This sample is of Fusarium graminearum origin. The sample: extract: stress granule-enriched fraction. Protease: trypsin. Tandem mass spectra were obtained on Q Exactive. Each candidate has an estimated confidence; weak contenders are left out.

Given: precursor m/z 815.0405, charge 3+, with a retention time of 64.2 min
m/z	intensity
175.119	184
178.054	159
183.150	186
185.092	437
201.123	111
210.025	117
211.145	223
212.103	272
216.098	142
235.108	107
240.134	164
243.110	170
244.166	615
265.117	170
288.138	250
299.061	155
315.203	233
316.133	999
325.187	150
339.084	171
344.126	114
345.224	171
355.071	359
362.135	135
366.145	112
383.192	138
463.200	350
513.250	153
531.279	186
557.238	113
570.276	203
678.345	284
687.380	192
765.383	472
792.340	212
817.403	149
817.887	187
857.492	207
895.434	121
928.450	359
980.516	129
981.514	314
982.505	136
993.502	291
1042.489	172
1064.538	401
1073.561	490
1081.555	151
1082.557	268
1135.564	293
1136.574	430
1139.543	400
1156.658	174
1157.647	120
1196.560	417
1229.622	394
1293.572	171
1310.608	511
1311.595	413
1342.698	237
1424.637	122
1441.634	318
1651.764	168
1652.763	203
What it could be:
* [Acetyl]-AAMFSQNPLMNGPNYSFSEAPK [near certain]
Molecular formula: C108H159N27O34S2 | Calculated mass: 2442.0984 Da | Intensity explained: 56% | Cleavages seen: 15 of 21
Annotation:
175.119	184	?
178.054	159	?
183.150	186	internal-PL-CO
185.092	437	b2
201.123	111	?
210.025	117	?
211.145	223	internal-PL
212.103	272	internal-NP
216.098	142	internal-SQ
235.108	107	internal-FS
240.134	164	?
243.110	170	internal-QN
244.166	615	y2
265.117	170	?
288.138	250	a3
299.061	155	?
315.203	233	y3
316.133	999	b3
325.187	150	internal-NPL
339.084	171	?
344.126	114	?
345.224	171	?
355.071	359	?
362.135	135	?
366.145	112	?
383.192	138	y7^2
463.200	350	b4
513.250	153	internal-PLMNG
531.279	186	y5
557.238	113	?
570.276	203	y10^2
678.345	284	y6
687.380	192	?
765.383	472	y7
792.340	212	b7
817.403	149	y15-H2O^2
817.887	187	y15-NH3^2
857.492	207	?
895.434	121	?
928.450	359	y8
980.516	129	?
981.514	314	?
982.505	136	?
993.502	291	?
1042.489	172	y9
1064.538	401	?
1073.561	490	?
1081.555	151	?
1082.557	268	?
1135.564	293	?
1136.574	430	?
1139.543	400	y10
1156.658	174	?
1157.647	120	?
1196.560	417	y11
1229.622	394	?
1293.572	171	y12-NH3
1310.608	511	y12
1311.595	413	?
1342.698	237	?
1424.637	122	y13-NH3
1441.634	318	y13
1651.764	168	y15
1652.763	203	y15 iso1